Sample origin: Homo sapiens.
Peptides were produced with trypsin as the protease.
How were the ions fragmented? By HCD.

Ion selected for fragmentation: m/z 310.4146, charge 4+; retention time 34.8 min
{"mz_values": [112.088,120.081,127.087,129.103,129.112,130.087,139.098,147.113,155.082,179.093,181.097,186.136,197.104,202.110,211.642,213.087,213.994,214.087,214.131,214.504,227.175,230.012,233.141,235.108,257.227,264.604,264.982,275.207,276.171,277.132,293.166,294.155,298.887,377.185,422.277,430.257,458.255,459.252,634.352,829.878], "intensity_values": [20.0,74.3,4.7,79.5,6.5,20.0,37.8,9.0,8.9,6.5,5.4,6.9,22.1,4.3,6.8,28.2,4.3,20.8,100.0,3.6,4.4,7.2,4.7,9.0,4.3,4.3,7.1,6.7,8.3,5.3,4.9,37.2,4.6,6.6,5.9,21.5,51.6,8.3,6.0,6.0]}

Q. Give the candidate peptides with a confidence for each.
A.
1. RGPFM[Oxidation]PDFKK 0.99

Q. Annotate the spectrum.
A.
* 147.113 = y(1)+ +K
* 275.207 = y(2)+ +K
* 422.277 = y(3)+ +F
* 211.642 = y(3)++
* 634.352 = y(5)+ +PD
* 214.131 = b(2)+ +RG
* 458.255 = b(4)+ +PF
* 129.103 = y(1)-H2O+
* 130.087 = y(1)-NH3+
* 197.104 = b(2)-NH3+
* 294.155 = b(3)-NH3+
* 129.112 = a(1)+
* 186.136 = a(2)+
* 430.257 = a(4)+
* 127.087 = int(GP-CO)
* 155.082 = int(GP)
* 213.087 = int(PD)
* 276.171 = int(FK)
* 112.088 = R-NH3 immonium
* 120.081 = F immonium